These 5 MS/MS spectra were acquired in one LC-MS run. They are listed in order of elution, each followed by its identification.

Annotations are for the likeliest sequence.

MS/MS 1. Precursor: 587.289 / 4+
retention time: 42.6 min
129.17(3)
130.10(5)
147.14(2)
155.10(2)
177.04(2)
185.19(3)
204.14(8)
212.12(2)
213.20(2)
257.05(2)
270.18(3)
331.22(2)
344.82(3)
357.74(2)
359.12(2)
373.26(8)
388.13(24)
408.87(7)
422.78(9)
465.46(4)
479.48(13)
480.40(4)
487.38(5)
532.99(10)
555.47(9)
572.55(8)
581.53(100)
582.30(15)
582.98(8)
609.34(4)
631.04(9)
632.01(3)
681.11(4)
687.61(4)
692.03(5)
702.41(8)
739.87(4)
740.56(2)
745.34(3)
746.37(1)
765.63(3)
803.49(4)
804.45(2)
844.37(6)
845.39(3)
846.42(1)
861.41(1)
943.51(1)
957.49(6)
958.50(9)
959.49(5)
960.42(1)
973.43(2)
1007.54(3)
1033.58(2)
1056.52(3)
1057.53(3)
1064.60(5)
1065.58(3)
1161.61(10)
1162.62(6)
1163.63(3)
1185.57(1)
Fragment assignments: y1 +K = 147.14, y2 +G = 204.14, y8 = 803.49, y11 +GGF = 1064.60, y11²⁺ = 532.99, y12 +P = 1161.61, y12²⁺ = 581.53, y12³⁺ = 388.13, y13²⁺ +V = 631.04, y14²⁺ +L = 687.61, y16²⁺ +GV = 765.63, b7 = 973.43, b7²⁺ = 487.38, b9 +LV = 1185.57, y1-H2O = 129.17, y1-NH3 = 130.10, prec-H2O⁴⁺ = 582.98, y8+i = 804.45, y11+i = 1065.58, y12+i = 1162.62
Proposed sequence: LC[Glutathione]SAHGVLVPGGFGVRGTEGK - 0.85
Theoretical neutral mass: 2345.1256 Da
Matched intensity: 54%
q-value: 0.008
From protein: CTP synthase 1 (CTPS1, P17812)
Order not shown by the fragments: L1-H5, G6-V7, G11-F13, G14-E19

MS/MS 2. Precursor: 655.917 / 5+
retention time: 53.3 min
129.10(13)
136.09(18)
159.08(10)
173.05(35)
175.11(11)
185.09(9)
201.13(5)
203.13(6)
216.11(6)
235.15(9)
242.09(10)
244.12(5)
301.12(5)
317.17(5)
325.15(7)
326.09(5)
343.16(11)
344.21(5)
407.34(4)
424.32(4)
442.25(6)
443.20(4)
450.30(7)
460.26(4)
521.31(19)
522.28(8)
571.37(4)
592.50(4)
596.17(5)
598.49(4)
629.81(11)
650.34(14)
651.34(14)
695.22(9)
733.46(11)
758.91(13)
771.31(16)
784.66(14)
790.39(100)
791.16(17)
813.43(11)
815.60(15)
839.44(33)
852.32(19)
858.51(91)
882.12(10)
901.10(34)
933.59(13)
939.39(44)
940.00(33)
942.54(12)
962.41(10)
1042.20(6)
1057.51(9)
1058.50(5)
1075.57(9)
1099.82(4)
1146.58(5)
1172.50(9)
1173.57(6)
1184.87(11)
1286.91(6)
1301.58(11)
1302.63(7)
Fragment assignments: y3 +FRK = 450.30, y4 +A = 521.31, y5 +E = 650.34, y6 +Y = 813.43, y6²⁺ = 407.34, y7 +E = 942.54, y8 +D = 1057.51, y9 +D = 1172.50, y10 +E = 1301.58, y10²⁺ = 651.34, y17²⁺ = 1042.20, y17³⁺ = 695.22, y18²⁺ +D = 1099.82, y18³⁺ = 733.46, y19³⁺ +I = 771.31, y20²⁺ +G = 1184.87, y20³⁺ = 790.39, y21³⁺ +F = 839.44, y22²⁺ +G = 1286.91, y22³⁺ = 858.51, y23³⁺ +A = 882.12, y24³⁺ +G = 901.10, y25³⁺ +D = 939.39, b2 +GT = 159.08, b5 +TTV = 460.26, y1-H2O = 129.10, b3-H2O = 242.09, b4-H2O = 343.16, b5-H2O = 442.25, b16²⁺ or y12²⁺ = 758.91, y13²⁺ or b24-H2O³⁺ = 815.60, imm(Y) = 136.09, y4+i = 522.28, y8+i = 1058.50, y9+i = 1173.57, y10+i = 1302.63
Proposed sequence: GTTTVDGAGFGIDRPAELSKEDDEYEAFRK with an M+1 precursor - 0.99
Theoretical neutral mass: 3273.5426 Da
Matched intensity: 69%
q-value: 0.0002
From protein: SURP and G-patch domain-containing protein 1 (SUGP1, Q8IWZ8)
Order not shown by the fragments: G1-T2, T3-V5, R14-K20, F28-K30

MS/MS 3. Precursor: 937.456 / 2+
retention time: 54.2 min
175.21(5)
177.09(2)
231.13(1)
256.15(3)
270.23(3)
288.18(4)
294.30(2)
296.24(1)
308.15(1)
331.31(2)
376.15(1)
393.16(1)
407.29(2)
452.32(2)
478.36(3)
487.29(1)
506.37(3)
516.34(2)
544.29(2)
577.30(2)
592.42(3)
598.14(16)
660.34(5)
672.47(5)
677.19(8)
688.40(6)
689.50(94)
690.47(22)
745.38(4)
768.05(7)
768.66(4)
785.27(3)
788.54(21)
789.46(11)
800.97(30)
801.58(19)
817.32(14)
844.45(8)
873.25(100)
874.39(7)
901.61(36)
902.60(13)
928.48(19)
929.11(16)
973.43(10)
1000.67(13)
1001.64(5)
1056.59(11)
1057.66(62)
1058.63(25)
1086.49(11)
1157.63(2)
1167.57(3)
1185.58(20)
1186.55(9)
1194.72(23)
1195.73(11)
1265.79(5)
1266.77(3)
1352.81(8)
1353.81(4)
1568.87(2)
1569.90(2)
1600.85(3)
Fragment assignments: y1 +R = 175.21, y3 +GV = 331.31, y4 +F = 478.36, y6 +GG = 592.42, y7 +P = 689.50, y8 +V = 788.54, y9 +L = 901.61, y10 +V = 1000.67, y11 +G = 1057.66, y12 +H = 1194.72, y12²⁺ = 598.14, y13 +A = 1265.79, y14 +S = 1352.81, y14²⁺ = 677.19, b5 = 817.32, b6 +G = 874.39, b7 +V = 973.43, b8 +L = 1086.49, b9 +V = 1185.58, b14 = 1600.85, b14²⁺ = 800.97, y2-H2O = 256.15, y7-NH3 = 672.47, b9-H2O = 1167.57, a9 = 1157.63, prec-H2O²⁺ = 928.48, y7+i = 690.47, y8+i = 789.46, y9+i = 902.60, y10+i = 1001.64, y11+i = 1058.63, b9+i = 1186.55, y12+i = 1195.73, y13+i = 1266.77, y14+i = 1353.81
Proposed sequence: LC[Glutathione]SAHGVLVPGGFGVR - 0.90
Theoretical neutral mass: 1872.8975 Da
Matched intensity: 71%
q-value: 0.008
From protein: CTP synthase 1 (CTPS1, P17812)
Order not shown by the fragments: L1-C2

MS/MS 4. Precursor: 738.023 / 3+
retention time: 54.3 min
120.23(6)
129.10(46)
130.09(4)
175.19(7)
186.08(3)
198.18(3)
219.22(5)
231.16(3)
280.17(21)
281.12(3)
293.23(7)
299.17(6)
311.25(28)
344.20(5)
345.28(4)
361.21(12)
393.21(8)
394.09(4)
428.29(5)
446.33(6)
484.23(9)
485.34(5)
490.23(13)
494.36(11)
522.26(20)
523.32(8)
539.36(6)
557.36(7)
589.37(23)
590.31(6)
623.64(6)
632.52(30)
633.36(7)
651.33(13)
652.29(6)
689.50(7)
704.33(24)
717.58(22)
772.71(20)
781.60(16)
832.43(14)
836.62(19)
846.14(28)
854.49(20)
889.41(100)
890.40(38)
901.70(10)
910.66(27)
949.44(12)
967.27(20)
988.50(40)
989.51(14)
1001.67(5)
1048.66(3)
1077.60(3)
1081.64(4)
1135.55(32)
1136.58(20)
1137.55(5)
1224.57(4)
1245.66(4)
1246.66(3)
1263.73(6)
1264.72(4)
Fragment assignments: y1 +R = 175.19, y3 +GE = 361.21, y4 +E = 490.23, y5 +V = 589.37, y6 +D = 704.33, y7 +Q = 832.43, y8 +G = 889.41, y9 +V = 988.50, y10 +F = 1135.55, y11 +K = 1263.73, y11²⁺ = 632.52, y13²⁺ +GL = 717.58, y14²⁺ +Q = 781.60, y15²⁺ +E = 846.14, y16²⁺ +E = 910.66, y17²⁺ +L = 967.27, b2 +KC[Trioxidation] = 280.17, b3 +L = 393.21, b4 +E = 522.26, b5 +E = 651.33, b8 +QGL = 949.44, b9 +K = 1077.60, b9²⁺ = 539.36, b10 +F = 1224.57, y3-NH3 = 344.20, y11-H2O = 1245.66, y16-H2O²⁺ = 901.70, imm(F) = 120.23, b4+i = 523.32, y5+i = 590.31, b5+i = 652.29, y8+i = 890.40, y9+i = 989.51, y10+i = 1136.58, y11+i = 1264.72
Proposed sequence: KC[Trioxidation]LEEQGLKFVGQDVEGER - 0.90
Theoretical neutral mass: 2211.0478 Da
Matched intensity: 71%
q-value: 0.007
From protein: CTP synthase 1 (CTPS1, P17812)
Order not shown by the fragments: K1-C2, G7-L8, G17-E18

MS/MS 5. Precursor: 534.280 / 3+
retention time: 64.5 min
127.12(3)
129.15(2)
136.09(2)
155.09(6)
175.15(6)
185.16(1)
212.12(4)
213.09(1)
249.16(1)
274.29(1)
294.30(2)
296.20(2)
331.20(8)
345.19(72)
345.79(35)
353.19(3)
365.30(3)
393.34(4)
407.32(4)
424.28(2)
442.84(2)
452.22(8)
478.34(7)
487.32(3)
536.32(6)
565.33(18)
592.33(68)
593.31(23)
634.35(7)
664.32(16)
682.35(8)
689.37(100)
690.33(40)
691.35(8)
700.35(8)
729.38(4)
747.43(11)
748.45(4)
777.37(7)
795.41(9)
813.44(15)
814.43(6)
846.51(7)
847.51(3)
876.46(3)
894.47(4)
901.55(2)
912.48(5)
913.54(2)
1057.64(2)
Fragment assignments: y1 +R = 175.15, y2 +V = 274.29, y3 +G = 331.20, y4 +F = 478.34, y6 +GG = 592.33, y7 +P = 689.37, y7²⁺ = 345.19, y9 +LV = 901.55, y11 +GV = 1057.64, b2 +LC[Dioxidation] = 249.16, b7 = 700.35, b8 +L = 813.44, b9 +V = 912.48, b14²⁺ = 664.32, b7-H2O = 682.35, b8-H2O = 795.41, b9-H2O = 894.47, y6+i = 593.31, y7+i = 690.33, b8+i = 814.43, b9+i = 913.54
Proposed sequence: LC[Dioxidation]SAHGVLVPGGFGVR - 0.85
Theoretical neutral mass: 1599.8191 Da
Matched intensity: 71%
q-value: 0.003
From protein: CTP synthase 1 (CTPS1, P17812)
Order not shown by the fragments: L1-C2, S3-H5, G6-V7

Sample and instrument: The sample is from Homo sapiens. Sample conditions: strain: HEK293T; material: cells; extract: GFP-Trap immunoprecipitate, on-bead tryptic digest. The proteins had been digested by trypsin. Acquisition details: instrument Orbitrap Fusion, fragmentation HCD. Expect fragment mass errors of up to 0.5 m/z.